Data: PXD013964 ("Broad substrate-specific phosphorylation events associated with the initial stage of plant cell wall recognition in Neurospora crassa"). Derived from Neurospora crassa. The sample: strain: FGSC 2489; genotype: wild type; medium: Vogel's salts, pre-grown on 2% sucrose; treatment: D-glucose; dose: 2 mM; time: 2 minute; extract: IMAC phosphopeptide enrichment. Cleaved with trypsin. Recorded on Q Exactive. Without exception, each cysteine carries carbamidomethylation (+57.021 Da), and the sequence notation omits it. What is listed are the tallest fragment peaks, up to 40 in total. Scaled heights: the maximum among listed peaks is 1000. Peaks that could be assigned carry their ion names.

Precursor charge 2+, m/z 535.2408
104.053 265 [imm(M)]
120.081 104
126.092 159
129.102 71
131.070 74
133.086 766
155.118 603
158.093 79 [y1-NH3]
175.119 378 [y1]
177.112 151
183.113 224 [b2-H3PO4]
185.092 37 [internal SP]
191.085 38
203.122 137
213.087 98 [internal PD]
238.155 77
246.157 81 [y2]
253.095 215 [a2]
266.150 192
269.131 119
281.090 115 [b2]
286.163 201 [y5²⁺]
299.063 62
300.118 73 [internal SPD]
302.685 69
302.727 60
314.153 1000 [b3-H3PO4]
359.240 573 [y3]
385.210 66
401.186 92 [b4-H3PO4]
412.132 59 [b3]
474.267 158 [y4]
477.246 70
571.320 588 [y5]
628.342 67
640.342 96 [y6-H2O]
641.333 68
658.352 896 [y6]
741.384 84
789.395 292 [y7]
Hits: {"S(ph)LMSPDIAR": 0.99}
Mods: phosphorylation on S1
Formula: C41H73N12O17PS
Intensity explained: 65%
Cleavages seen: 7 of 8
Protein's organism: Neurospora crassa
Precursor neutral mass: 1068.467 Da
Stretches of unproven order: S1-L2